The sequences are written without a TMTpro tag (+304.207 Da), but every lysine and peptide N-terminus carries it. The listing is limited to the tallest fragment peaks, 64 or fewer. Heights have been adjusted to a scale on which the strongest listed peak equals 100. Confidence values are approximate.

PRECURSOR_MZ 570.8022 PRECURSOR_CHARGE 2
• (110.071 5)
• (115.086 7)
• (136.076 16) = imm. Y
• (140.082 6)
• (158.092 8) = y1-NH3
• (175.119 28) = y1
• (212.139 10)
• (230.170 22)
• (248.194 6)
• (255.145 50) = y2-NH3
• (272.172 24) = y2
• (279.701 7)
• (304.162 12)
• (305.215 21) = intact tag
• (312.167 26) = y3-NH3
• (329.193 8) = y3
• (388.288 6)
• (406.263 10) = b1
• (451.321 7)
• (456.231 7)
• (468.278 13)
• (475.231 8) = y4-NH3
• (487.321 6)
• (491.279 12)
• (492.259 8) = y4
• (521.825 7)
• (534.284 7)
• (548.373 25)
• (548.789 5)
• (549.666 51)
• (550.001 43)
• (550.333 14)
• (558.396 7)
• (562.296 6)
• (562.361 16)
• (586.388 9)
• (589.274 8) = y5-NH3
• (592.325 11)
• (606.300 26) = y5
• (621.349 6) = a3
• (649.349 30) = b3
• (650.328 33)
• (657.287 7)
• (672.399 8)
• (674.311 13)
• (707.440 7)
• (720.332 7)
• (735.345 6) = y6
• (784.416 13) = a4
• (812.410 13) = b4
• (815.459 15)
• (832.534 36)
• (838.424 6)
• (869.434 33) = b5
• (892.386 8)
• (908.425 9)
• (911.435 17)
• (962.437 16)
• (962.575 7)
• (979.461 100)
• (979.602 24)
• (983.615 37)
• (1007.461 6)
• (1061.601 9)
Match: TENYGPR (99%)
Chemical formula: C43[13C]7H78N12[15N]2O16
Precursor error: +0.2 ppm
Intensity explained: 33%
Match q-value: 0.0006
Source protein: Intracellular hyaluronan-binding protein 4 (Habp4, Q9JKS5)
Organism: Mus musculus

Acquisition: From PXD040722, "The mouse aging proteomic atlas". Taxonomy: Mus musculus. Experimental condition: strain: C57BL/6J; genotype: wild type; mixed in run: ages 6, 15, 24 and 30 months. For digestion, trypsin was used. Acquired on Orbitrap Fusion Lumos.